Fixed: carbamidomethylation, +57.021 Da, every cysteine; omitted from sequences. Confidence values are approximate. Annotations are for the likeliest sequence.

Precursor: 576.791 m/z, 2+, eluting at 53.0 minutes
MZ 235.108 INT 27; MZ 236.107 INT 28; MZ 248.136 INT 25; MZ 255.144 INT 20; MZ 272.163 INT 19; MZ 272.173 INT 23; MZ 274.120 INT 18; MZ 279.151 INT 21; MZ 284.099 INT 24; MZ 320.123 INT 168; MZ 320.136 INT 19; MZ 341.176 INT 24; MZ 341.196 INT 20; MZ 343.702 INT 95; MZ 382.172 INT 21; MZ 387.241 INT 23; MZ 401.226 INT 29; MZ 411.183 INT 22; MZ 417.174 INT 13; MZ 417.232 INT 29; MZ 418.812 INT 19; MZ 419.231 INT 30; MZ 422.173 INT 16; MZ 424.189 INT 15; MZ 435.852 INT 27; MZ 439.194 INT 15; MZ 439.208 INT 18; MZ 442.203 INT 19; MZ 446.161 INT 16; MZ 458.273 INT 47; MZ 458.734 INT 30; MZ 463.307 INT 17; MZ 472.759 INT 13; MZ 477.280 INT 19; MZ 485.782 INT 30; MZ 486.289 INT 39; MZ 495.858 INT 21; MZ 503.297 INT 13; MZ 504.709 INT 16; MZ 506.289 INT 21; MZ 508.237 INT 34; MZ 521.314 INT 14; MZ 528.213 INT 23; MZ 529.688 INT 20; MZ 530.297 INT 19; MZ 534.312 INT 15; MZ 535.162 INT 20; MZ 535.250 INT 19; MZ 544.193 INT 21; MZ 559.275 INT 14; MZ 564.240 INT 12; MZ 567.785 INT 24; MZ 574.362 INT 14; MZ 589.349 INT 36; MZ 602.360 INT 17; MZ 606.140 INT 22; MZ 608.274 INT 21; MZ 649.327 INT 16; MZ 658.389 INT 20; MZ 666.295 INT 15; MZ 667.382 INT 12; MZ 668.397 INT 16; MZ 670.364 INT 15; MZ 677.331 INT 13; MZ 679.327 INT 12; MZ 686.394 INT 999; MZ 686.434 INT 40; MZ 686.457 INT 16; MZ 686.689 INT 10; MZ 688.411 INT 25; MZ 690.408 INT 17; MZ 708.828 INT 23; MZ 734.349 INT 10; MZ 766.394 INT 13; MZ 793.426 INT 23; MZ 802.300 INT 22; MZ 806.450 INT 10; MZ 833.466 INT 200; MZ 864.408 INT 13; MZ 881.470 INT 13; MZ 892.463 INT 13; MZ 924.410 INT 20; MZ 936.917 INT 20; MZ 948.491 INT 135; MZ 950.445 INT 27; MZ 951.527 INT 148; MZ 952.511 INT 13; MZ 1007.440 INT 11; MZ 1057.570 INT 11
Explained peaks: y2-NH3 at 255.144, y2 at 272.173, b3 at 320.123, y6 2+ at 343.702, y3-H2O at 401.226, y7 2+ at 417.232, b5 at 564.240, precursor-H2O 2+ at 567.785, y5 at 589.349, b6 at 677.331, y6 at 686.394, b7 at 734.349, y7 at 833.466, y8 at 948.491
Sequences that fit: {"GFDFPLGFPR": 0.99}
PTMs: none; Theoretical neutral mass: 1151.5764 Da; Share of listed intensity explained: 53%; Protein: Molybdopterin-guanine dinucleotide biosynthesis protein A (CCNA_02098, A0A0H3C9I1); Location: 73-82; Measured neutral mass: 1151.567 Da

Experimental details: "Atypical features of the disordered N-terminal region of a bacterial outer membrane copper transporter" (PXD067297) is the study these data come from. Taxonomy: Caulobacter vibrioides NA1000. Sample conditions: strain: NA1000; medium: PYE. The protease here was trypsin. Tandem mass spectra were obtained on timsTOF Pro.